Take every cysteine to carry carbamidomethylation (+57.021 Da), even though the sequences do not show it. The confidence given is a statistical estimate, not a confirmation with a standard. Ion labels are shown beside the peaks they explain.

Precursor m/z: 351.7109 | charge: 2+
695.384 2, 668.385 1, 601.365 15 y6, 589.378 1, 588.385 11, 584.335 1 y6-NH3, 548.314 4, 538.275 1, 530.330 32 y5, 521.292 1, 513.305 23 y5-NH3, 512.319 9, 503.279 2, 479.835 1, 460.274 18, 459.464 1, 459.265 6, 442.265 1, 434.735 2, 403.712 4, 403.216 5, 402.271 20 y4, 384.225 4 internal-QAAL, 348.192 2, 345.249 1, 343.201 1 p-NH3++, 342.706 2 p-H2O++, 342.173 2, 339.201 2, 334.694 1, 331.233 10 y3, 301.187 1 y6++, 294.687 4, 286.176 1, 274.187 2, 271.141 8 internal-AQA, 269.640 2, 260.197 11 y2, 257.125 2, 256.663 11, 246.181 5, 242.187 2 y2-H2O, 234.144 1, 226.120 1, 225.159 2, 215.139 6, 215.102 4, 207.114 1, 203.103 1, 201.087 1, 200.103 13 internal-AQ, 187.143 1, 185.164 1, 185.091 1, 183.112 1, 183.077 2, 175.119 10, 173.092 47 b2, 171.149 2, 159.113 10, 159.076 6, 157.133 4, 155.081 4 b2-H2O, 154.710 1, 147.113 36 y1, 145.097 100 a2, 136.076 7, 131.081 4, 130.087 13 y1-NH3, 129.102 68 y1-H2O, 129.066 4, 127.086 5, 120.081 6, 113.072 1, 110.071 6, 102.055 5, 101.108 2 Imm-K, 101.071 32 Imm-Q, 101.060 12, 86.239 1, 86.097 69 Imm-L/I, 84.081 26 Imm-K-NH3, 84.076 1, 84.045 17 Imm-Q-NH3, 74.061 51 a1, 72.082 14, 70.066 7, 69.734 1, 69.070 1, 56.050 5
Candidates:
#1 TAQAALK [firm, 99%]
PTMs: none
Molecular formula: C30H55N9O10
Theoretical neutral mass: 701.4072 Da
Explained intensity: 71%
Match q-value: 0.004
Measured neutral mass: 701.407 Da

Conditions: Peptides were produced with trypsin as the protease.